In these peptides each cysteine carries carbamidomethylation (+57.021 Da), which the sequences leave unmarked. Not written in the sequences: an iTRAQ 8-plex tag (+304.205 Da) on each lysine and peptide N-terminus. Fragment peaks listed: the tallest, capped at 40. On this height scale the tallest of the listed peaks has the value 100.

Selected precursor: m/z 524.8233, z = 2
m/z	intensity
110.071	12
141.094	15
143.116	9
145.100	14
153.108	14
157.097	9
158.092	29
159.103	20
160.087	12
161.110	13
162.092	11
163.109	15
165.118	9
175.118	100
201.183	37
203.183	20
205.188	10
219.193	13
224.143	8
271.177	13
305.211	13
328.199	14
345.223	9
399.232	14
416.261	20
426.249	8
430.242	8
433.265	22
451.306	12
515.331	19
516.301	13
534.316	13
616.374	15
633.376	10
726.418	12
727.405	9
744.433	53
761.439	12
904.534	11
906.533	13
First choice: QTVAGIR
ID confidence: 0.99
Intensity explained: 46% | Backbone bonds with an ion: 6 of 6 | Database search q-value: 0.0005 | Protein: Coatomer subunit alpha (PHATRDRAFT_21929, B7G4Z7) | Organism: Phaeodactylum tricornutum | Order not shown by the fragments: none
What each peak is:
110.071	12	?
141.094	15	?
143.116	9	?
145.100	14	?
153.108	14	?
157.097	9	?
158.092	29	y1-NH3
159.103	20	?
160.087	12	?
161.110	13	?
162.092	11	?
163.109	15	?
165.118	9	?
175.118	100	y1
201.183	37	?
203.183	20	?
205.188	10	?
219.193	13	?
224.143	8	?
271.177	13	y2-NH3
305.211	13	cleaved tag
328.199	14	y3-NH3
345.223	9	y3
399.232	14	y4-NH3
416.261	20	y4
426.249	8	?
430.242	8	?
433.265	22	b1
451.306	12	?
515.331	19	y5
516.301	13	p-NH3^2
534.316	13	b2
616.374	15	y6
633.376	10	b3
726.418	12	?
727.405	9	?
744.433	53	?
761.439	12	b5
904.534	11	?
906.533	13	?

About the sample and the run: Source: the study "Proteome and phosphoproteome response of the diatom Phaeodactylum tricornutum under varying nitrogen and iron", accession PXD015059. The sample was obtained from Phaeodactylum tricornutum. The diatom Phaeodactylum tricornutum was grown under varying iron levels over a diel cycle, or under short-term nitrogen changes with different nitrogen sources. The proteome and phosphoproteome were profiled with iTRAQ labelling to find phosphorylation changes tied to nutrient status. Sample details: material: cells. For digestion, trypsin was used. The peptides were measured on LTQ Orbitrap Velos.